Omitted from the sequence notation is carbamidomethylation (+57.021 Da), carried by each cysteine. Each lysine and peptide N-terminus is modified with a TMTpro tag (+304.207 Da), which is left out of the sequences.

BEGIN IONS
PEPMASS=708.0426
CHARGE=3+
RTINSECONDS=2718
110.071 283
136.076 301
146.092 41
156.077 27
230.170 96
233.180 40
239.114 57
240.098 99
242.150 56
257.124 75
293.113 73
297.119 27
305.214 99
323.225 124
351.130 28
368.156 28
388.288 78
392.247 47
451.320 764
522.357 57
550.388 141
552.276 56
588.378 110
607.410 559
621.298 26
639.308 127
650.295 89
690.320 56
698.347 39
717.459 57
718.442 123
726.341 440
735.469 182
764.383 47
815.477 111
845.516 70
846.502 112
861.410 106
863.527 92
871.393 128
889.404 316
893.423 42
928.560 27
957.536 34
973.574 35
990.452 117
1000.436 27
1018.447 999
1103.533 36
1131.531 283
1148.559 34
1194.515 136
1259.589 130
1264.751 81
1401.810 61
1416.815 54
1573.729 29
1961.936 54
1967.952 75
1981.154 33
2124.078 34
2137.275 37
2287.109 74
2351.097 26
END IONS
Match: SCSSYELQQQGVK (confident)
Formula: C78[13C]14H150N20[15N]4O30S | Monoisotopic mass: 2121.1021 Da | Precursor error: +1.8 ppm | Species: Rattus norvegicus | Precursor neutral mass: 2121.106 Da | Order not shown by the fragments: none
Peaks accounted for: imm. Y = 136.076 | int LQ = 242.150 | int QQ = 257.124 | int YE = 293.113 | intact tag = 305.214 | b1 = 392.247 | y1 = 451.320 | y2 = 550.388 | b2 = 552.276 | y3 = 607.410 | b3-H2O = 621.298 | b3 = 639.308 | a4 = 698.347 | y4-H2O = 717.459 | y4-NH3 = 718.442 | b4 = 726.341 | y4 = 735.469 | y5-NH3 = 846.502 | a5 = 861.410 | y5 = 863.527 | b5-H2O = 871.393 | b5 = 889.404 | a6 = 990.452 | b6-H2O = 1000.436 | b6 = 1018.447 | a7 = 1103.533 | b7 = 1131.531 | b8 = 1259.589

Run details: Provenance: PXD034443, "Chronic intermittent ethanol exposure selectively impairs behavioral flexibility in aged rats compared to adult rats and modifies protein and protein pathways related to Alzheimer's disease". Organism(s): Rattus norvegicus. The protease here was trypsin. The measurements were made on Q Exactive HF.